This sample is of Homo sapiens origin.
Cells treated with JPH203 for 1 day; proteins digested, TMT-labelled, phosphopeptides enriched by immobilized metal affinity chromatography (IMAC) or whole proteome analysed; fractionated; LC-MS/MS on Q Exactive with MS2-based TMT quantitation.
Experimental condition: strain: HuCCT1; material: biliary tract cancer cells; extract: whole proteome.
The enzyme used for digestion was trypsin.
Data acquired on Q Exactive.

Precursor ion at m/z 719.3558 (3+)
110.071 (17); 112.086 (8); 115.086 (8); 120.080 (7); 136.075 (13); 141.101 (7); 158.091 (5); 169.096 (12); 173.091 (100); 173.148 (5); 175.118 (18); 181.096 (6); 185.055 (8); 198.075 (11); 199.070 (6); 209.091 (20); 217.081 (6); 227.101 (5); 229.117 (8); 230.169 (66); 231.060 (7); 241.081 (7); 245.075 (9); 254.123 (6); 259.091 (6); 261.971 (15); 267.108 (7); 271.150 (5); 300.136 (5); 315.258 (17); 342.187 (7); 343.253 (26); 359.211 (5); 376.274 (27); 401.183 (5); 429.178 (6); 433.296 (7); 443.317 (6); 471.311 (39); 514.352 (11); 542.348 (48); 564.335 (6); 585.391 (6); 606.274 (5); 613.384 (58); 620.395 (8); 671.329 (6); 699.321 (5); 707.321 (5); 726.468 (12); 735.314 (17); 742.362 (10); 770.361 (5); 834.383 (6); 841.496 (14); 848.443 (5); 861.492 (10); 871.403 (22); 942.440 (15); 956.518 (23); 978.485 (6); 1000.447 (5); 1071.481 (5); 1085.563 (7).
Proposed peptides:
1) (+229.16)-LQAALDDEEAGGRPAMEPG - 99%
Calculated monoisotopic mass: 2155.0418 Da; Precursor error: +1.7 ppm; Matched intensity: 68%; Cleavages seen: 11 of 18; Taxon: Homo sapiens; Peptide ends: one end was not made by the enzyme; Residues the ladder does not order: G11-E17, P18-G19
Fragment annotation: imm R-NH3 112.086, internal-PA-CO 141.101, internal-PA 169.096, y(2) 173.091, internal-EP-H2O 209.091, internal-DE-CO 217.081, internal-EP 227.101, internal-LD 229.117, intact tag 230.169, internal-DD 231.060, internal-EE-H2O 241.081, internal-DE 245.075, internal-EE 259.091, internal-GGR 271.150, internal-PAM 300.136, a(1) 315.258, internal-AGGR 342.187, b(1) 343.253, internal-PAME 429.178, a(2) 443.317, b(2) 471.311, a(3) 514.352, b(3) 542.348, a(4) 585.391, b(4) 613.384, b(5) 726.468, b(6) 841.496, y(9) 871.403, y(10) 942.440, b(7) 956.518, y(11) 1071.481, b(8) 1085.563